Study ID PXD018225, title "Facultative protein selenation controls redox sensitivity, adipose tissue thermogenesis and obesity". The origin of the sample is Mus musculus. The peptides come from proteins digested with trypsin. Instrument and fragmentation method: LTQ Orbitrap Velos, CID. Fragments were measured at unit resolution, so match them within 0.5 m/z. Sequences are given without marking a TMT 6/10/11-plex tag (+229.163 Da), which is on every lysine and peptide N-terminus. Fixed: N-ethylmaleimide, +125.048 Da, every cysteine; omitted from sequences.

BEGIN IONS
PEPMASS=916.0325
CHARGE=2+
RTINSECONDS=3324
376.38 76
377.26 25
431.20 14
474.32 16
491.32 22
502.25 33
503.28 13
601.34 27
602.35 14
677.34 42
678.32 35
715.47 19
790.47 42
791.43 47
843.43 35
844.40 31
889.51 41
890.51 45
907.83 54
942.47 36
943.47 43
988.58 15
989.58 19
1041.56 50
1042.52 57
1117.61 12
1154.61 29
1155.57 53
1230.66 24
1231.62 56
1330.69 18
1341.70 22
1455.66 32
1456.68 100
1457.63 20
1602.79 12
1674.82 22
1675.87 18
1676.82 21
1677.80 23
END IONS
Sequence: SNAVNQVVLWDK [firm, 99%]
Chemical formula: C77[13C]8H137N19[15N]2O23 | Calculated monoisotopic mass: 1830.0405 Da | Error: +5.4 ppm | Explained intensity: 50% | Neutral mass: 1830.050 Da
Fragment ions: [(376.38, "y1"), (377.26, "y1 13C"), (431.20, "b2"), (474.32, "a3 or y2-17"), (491.32, "y2"), (502.25, "b3"), (503.28, "b3 13C"), (601.34, "b4"), (602.35, "b4 13C"), (677.34, "y3"), (715.47, "b5"), (790.47, "y4"), (843.43, "b6"), (889.51, "y5"), (907.83, "precursor-17^2+"), (942.47, "b7"), (988.58, "y6"), (1041.56, "b8"), (1154.61, "b9"), (1230.66, "y8"), (1455.66, "b11")]